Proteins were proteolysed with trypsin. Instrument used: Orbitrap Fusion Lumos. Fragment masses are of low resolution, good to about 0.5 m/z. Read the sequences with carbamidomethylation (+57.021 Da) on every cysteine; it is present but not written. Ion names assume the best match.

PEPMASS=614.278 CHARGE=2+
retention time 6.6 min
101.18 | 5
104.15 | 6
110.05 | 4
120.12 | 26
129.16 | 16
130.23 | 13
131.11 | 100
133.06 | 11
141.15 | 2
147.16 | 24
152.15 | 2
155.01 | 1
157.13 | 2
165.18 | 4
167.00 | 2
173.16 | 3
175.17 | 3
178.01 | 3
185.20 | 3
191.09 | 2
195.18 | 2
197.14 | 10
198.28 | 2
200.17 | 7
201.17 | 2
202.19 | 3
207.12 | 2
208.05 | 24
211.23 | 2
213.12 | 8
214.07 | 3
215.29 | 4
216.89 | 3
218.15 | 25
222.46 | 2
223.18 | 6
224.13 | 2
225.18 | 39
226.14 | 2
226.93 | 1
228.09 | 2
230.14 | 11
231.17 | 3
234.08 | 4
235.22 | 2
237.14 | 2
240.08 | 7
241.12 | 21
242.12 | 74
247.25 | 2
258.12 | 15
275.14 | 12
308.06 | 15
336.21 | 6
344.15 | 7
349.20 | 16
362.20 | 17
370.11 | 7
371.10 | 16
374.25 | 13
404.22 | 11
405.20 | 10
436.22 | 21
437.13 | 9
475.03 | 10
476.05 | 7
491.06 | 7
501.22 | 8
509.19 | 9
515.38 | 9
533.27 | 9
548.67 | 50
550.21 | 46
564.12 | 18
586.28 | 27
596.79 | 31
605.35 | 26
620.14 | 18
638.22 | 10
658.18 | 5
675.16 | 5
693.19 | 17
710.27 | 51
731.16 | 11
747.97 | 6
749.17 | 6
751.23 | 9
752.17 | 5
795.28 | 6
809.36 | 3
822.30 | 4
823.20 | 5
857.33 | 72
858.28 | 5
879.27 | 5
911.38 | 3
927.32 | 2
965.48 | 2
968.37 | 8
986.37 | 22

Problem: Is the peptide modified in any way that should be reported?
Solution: The answer is no.

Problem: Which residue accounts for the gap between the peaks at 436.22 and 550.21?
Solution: The peaks are 113.99 apart, matching asparagine (N) with residue mass 114.04.

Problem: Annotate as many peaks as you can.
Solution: b2 (242.12) | y7 (857.33) | y6 (710.27) | y9-18^2 (548.67) | y5 (550.21) | b2-17 (225.18) | precursor-18^2 (605.35) | F immonium (120.12) | y2 (218.15) | y1 (147.16) | y8 (986.37) | y4 (436.22) | y3 (349.20) | y1-18 (129.16) | b3 (371.10) | y4 isotope (437.13) | y8-18 (968.37) | b4-17 (501.22) | y2-18 (200.17) | M immonium (104.15) | y7 isotope (858.28) | b7 (879.27)

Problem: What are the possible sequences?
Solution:
* LQEFCNSMAK [0.99]

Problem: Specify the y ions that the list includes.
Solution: y1, y2, y3, y4, y5, y6, y7 and y8.

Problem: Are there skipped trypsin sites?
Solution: None were missed.

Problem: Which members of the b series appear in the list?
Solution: b2, b3 and b7.